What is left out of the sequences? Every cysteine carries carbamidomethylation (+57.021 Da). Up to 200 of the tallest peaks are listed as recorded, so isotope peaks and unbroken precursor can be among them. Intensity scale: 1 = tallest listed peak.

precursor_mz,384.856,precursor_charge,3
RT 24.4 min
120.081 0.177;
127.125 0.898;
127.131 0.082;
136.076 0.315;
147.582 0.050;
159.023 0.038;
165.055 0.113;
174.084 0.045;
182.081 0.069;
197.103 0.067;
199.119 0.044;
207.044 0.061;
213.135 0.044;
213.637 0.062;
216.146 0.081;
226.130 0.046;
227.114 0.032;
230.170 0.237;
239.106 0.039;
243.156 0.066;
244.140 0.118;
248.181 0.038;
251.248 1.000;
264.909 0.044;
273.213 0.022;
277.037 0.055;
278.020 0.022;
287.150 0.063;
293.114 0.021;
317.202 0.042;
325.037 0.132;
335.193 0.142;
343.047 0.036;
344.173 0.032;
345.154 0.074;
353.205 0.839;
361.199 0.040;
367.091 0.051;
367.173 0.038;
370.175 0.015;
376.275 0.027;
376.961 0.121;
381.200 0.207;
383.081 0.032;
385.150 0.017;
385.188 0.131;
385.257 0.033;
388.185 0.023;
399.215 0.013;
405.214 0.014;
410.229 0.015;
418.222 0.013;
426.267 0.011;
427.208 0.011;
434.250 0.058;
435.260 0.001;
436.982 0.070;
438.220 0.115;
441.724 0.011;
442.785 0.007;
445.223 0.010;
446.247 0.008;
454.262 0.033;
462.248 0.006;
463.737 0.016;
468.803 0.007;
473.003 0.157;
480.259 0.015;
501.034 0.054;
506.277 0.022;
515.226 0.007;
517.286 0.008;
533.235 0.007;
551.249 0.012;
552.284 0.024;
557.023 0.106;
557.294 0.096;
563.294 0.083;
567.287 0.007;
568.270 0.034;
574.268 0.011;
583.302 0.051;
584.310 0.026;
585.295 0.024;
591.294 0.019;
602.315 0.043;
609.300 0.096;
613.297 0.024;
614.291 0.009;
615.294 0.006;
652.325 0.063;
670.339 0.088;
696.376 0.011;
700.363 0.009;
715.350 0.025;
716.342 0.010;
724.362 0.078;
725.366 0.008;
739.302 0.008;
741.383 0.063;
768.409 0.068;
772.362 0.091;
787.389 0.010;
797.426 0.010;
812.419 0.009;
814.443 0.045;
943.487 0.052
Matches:
#1 RSHGFRTEY	confident
Calculated monoisotopic mass: 1151.5472 Da
Bonds covered: 6 of 8
From protein: RING finger protein 37 (UBOX5, O94941)
Organism: Homo sapiens
Observed mass: 1151.546 Da
Peak annotations: 182.081 is y_1 | 568.270 is y_4 | 715.350 is y_5 | 772.362 is y_6 | 244.140 is b_2 | 381.200 is b_3 | 438.220 is b_4 | 585.295 is b_5 | 741.383 is b_6 | 293.114 is y_2-H2O | 551.249 is y_4-NH3 | 226.130 is b_2-H2O | 227.114 is b_2-NH3 | 567.287 is b_5-H2O | 724.362 is b_6-NH3 | 216.146 is a_2 | 353.205 is a_3 | 557.294 is a_5 | 361.199 is internal GFR | 462.248 is internal GFRT | 120.081 is imm. F | 136.076 is imm. Y | 725.366 is b_6-NH3 iso1

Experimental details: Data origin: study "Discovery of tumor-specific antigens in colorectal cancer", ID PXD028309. The specimen is from Homo sapiens. Recorded for this sample: material: colon tissue (tumor and matched normal adjacent tissue); clinical group: colorectal cancer patient; extract: MHC class I immunoprecipitation (W6/32); tmt channels: normal adjacent tissue (126) and tumor (127N). The peptides were measured without protease digestion. The measurements were made on Orbitrap Exploris 480.